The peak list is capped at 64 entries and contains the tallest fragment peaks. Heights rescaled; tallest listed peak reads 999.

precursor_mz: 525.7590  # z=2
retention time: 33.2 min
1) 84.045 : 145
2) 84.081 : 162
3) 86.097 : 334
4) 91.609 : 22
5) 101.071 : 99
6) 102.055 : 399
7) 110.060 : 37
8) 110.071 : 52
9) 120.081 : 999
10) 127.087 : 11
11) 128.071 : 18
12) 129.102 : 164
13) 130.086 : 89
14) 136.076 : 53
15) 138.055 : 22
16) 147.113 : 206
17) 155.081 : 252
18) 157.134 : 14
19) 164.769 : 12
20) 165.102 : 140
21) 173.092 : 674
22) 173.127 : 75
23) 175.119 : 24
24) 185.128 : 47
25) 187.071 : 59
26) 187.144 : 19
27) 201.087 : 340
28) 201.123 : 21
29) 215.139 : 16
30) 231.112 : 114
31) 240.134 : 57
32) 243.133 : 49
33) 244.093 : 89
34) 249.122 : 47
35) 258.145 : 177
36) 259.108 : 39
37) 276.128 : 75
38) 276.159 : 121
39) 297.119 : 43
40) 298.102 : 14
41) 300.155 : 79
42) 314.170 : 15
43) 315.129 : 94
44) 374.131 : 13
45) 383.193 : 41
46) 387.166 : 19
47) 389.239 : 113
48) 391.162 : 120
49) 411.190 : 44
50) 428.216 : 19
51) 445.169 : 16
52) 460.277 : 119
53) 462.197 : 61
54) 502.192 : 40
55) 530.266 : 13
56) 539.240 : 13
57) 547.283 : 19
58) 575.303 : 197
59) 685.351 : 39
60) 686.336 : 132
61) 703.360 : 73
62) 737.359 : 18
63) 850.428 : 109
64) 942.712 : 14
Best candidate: AEFQDALEK
Match confidence: secure, 99%
Not ruled out: nothing close
Modified residues: none
Chemical formula: C46H71N11O17
Monoisotopic mass: 1049.5029 Da
Precursor error: +0.5 ppm
Bonds covered: 6 of 8
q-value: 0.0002
Order taken from the database: A1-E2, L7-E8
Peak identities:
120.081: imm F
173.092: a2
102.055: imm E
201.087: b2
86.097: imm L/I
147.113: y1
575.303: y5
258.145: y2-H2O
129.102: y1-H2O
84.081: imm K-NH3
84.045: imm E-H2O
686.336: y6-NH3
391.162: int FQD
460.277: y4
389.239: y3
850.428: y7
101.071: imm Q
315.129: int QDA
244.093: int QD
130.086: y1-NH3
300.155: int DAL
703.360: y6
462.197: int FQDA
187.071: int DA
243.133: int LE
185.128: int AL
685.351: y6-H2O
428.216: int QDAL
215.139: int LE-CO
314.170: int ALE
157.134: int AL-CO

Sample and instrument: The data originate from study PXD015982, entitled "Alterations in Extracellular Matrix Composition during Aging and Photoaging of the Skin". The origin of the sample is Homo sapiens. Conditions of this sample: material: skin, hip; extract: cellular fraction (NaCl/CHAPS). The proteins underwent trypsin digestion. Instrument of acquisition: LTQ Orbitrap Velos.